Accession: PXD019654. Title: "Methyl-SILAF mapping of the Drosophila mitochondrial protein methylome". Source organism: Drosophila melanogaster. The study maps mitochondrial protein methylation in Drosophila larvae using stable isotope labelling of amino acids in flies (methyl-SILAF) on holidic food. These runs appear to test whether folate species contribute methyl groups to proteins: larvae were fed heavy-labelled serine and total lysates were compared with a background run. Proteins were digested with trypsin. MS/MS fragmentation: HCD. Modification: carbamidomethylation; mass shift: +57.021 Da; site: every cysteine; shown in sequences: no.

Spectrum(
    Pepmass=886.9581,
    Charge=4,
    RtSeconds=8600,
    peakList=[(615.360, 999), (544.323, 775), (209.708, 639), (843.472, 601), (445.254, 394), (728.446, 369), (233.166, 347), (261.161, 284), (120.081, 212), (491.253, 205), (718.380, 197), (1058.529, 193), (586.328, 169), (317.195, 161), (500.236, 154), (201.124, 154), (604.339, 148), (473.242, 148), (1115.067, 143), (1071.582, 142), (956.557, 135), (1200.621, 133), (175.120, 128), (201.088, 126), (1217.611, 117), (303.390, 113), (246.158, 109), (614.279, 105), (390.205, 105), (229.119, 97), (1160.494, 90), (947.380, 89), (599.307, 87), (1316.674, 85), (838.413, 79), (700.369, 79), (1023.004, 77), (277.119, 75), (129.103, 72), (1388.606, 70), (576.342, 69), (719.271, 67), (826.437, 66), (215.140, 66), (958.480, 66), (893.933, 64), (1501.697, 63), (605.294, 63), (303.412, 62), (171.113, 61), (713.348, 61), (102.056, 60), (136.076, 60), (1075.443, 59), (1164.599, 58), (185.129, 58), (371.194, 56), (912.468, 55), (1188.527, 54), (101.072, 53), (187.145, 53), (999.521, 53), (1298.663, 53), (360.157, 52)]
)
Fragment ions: 615.360 is y6 | 544.323 is y5 | 843.472 is y8 | 445.254 is y4 | 728.446 is y7 | 233.166 is a2 | 261.161 is b2 | 120.081 is Imm-F | 491.253 is b4 | 718.380 is b6 | 1058.529 is y19²⁺ | 586.328 is b5-H2O | 317.195 is y3 | 500.236 is internal-PTTAE | 201.124 is internal-EV-CO | 604.339 is b5 | 473.242 is b4-H2O | 1115.067 is y20²⁺ | 1071.582 is y10 | 956.557 is y9 | 1200.621 is y11 | 175.120 is y1 | 201.088 is internal-AE | 1217.611 is b11 | 246.158 is y2 | 390.205 is b3 | 229.119 is internal-EV | 599.307 is internal-PTTAEV | 1316.674 is b12 | 700.369 is b6-H2O | 1023.004 is y18²⁺ | 277.119 is internal-FE | 576.342 is a5 | 215.140 is internal-TI | 958.480 is y17²⁺ | 171.113 is internal-AV | 102.056 is Imm-E | 1164.599 is y21²⁺ | 185.129 is internal-IA | 371.194 is internal-EIQ | 101.072 is Imm-Q | 187.145 is internal-TI-CO | 999.521 is b9-H2O | 1298.663 is b12-H2O
Putative IDs:
- IFETINPTTAEVIAEIQCADKEDIDIAVQAAR 99%
Mods: only the fixed ones
Explained intensity: 80%
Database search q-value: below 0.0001
Measured neutral mass: 3543.803 Da
Order taken from the database: I1-F2, P7-E11, I16-K21